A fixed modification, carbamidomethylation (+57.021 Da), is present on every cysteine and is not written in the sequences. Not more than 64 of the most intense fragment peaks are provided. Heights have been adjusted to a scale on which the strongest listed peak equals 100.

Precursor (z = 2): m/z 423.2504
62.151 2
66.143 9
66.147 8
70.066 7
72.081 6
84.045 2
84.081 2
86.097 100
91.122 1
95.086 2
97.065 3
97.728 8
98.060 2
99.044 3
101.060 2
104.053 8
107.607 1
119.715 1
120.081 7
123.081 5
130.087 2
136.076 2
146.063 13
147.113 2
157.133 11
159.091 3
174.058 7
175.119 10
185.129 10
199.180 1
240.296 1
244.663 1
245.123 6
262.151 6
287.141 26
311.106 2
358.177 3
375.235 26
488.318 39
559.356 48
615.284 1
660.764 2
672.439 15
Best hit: (ac)-MLALISR
Probability: 0.99
Modifications: acetylation on the N-terminus; Elemental formula: C37H68N10O10S; Calculated monoisotopic mass: 844.4841 Da; Mass error: +2.6 ppm; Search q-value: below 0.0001; Taxon: Mus musculus; Observed mass: 844.486 Da
Assigned peaks: 86.10 imm. L/I, 104.05 imm. M, 146.06 a(1), 157.13 LA-CO internal, 174.06 b(1), 175.12 y(1), 185.13 LA internal, 244.66 y(4)(2+), 245.12 y(2)-NH3, 262.15 y(2), 287.14 b(2), 358.18 b(3), 375.24 y(3), 488.32 y(4), 559.36 y(5), 672.44 y(6)

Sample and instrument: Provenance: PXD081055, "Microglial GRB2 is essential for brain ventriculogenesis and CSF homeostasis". Species: Mus musculus. Sample details: material: whole brain; genotype: microglia-specific Grb2 knockout (Cx3cr1-Cre Grb2 fl/fl); health: hydrocephalus. Enzyme: trypsin. Instrument: Q Exactive Plus (fragmentation by HCD).